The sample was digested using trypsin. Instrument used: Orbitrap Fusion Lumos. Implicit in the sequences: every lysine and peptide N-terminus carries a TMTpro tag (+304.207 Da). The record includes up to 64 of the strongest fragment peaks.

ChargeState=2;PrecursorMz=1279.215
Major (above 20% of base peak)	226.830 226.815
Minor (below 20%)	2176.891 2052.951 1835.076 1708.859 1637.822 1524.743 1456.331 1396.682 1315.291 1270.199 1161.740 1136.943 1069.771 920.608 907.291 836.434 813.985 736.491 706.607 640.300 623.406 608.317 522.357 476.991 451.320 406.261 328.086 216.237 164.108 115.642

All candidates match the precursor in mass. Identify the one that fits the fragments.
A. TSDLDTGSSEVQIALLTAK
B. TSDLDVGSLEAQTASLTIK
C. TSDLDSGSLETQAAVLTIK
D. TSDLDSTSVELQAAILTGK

The answer is A. In terms of matched b and y ions, the counts are 13 for A, 4 for B, 4 for C and 4 for D.

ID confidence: 0.99
Matched peaks:
  406.261 b1
  451.320 y1
  522.357 y2
  608.317 b3
  623.406 y3
  736.491 y4
  836.434 b5
  920.608 y6
  1161.740 y8
  1270.199 parent-H2O++
  1396.682 b11
  1524.743 b12
  1637.822 b13
  1708.859 b14